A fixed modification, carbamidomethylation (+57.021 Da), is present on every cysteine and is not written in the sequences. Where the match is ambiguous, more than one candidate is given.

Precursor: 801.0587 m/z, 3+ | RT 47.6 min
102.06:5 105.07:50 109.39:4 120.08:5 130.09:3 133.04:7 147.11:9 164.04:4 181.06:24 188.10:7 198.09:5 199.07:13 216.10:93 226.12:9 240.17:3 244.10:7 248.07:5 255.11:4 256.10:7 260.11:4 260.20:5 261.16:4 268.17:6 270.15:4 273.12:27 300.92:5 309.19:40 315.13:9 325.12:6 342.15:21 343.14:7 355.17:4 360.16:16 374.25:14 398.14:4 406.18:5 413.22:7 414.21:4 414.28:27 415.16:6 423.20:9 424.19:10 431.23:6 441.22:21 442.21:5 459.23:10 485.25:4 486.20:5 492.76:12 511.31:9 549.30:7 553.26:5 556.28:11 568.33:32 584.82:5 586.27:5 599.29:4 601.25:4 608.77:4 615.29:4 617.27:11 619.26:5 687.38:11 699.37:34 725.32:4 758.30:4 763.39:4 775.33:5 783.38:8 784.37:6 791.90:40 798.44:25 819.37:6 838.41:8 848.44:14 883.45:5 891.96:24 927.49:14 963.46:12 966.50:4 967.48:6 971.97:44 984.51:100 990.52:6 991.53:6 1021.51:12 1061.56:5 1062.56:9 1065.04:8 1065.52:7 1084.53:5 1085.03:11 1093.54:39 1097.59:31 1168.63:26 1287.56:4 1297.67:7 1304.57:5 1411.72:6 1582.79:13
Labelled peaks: 147.11 is y1, 260.20 is y2, 374.25 is y3, 511.31 is y4, 568.33 is y5, 699.37 is y6, 798.44 is y7, 927.49 is y8, 984.51 is y9, 492.76 is y9^2, 1097.59 is y10, 549.30 is y10^2, 1168.63 is y11, 584.82 is y11^2, 1297.67 is y12, 1411.72 is y13, 763.39 is y14^2, 1582.79 is y15, 791.90 is y15^2, 848.44 is y16^2, 891.96 is y17^2, 971.97 is y18^2, 1021.51 is y19^2, 1093.54 is y21^2, 216.10 is b2, 273.12 is b3, 360.16 is b4, 459.23 is b5, 619.26 is b6, 1304.57 is b13, 130.09 is y1-NH3, 966.50 is y9-H2O, 967.48 is y9-NH3, 783.38 is y15-NH3^2, 963.46 is y18-NH3^2, 1084.53 is y21-H2O^2, 1085.03 is y21-NH3^2, 198.09 is b2-H2O, 199.07 is b2-NH3, 255.11 is b3-H2O, 256.10 is b3-NH3, 342.15 is b4-H2O, 441.22 is b5-H2O, 601.25 is b6-H2O, 1287.56 is b13-NH3, 188.10 is a2, 431.23 is a5, 244.10 is int NE, 248.07 is int CS, 260.11 is int VC, 315.13 is int NEA, 415.16 is int GNNE, 102.06 is imm E, 133.04 is imm C(cam)
Match: SQGSVCSIGNNEAIGEVMGHNLK (prob. 0.99)
Modified residues: only the fixed ones; Matched intensity: 69%; Bonds covered: 21 of 22; Neutral mass: 2400.154 Da

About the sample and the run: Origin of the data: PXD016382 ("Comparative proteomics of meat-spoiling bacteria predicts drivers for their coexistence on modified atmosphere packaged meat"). Recorded for this sample: material: bacterial cells; medium: meat simulation medium; time: exponential growth phase. The proteins underwent trypsin digestion. Instrument = Q Exactive HF-X; fragmentation = HCD.